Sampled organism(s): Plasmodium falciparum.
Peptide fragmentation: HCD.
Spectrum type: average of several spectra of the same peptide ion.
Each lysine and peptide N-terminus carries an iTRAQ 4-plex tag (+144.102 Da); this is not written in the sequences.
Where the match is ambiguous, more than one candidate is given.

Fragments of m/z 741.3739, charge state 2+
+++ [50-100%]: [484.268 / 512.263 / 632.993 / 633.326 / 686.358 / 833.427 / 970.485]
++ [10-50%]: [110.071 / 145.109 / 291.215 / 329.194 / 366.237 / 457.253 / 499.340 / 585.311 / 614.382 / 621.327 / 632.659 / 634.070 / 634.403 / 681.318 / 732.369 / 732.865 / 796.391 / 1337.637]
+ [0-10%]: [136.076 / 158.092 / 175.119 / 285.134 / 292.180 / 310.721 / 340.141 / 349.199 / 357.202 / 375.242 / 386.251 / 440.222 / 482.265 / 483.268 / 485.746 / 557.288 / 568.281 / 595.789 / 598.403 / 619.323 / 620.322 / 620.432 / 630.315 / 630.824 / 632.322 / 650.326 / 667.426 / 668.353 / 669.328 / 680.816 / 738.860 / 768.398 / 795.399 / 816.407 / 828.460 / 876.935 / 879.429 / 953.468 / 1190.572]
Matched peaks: 175.12 = y1+, 329.19 = y3+, 457.25 = y4+, 585.31 = y5+, 686.36 = y6+, 833.43 = y7+, 970.49 = y8+, 485.75 = y8++, 1190.57 = y10+, 595.79 = y10++, 292.18 = b1+, 349.20 = b2+, 512.26 = b3+, 796.39 = b5+, 158.09 = y1-NH3+, 440.22 = y4-NH3+, 568.28 = y5-NH3+, 668.35 = y6-H2O+, 669.33 = y6-NH3+, 816.41 = y7-NH3+, 953.47 = y8-NH3+, 879.43 = b6-H2O+, 484.27 = a3+, 768.40 = a5+, 732.37 = p-H2O++, 732.87 = p-NH3++, 285.13 = int(HF), 110.07 = imm(H), 136.08 = imm(Y), 145.11 = whole tag
Best hit: FGYHFTQQGPR
Chance of being right: 0.99
PTMs: only the fixed ones | Chemical formula: C66[13C]3H96N19[15N]O17 | Theoretical neutral mass: 1480.7333 Da | Intensity explained: 57% | Cleavages seen: 9 of 10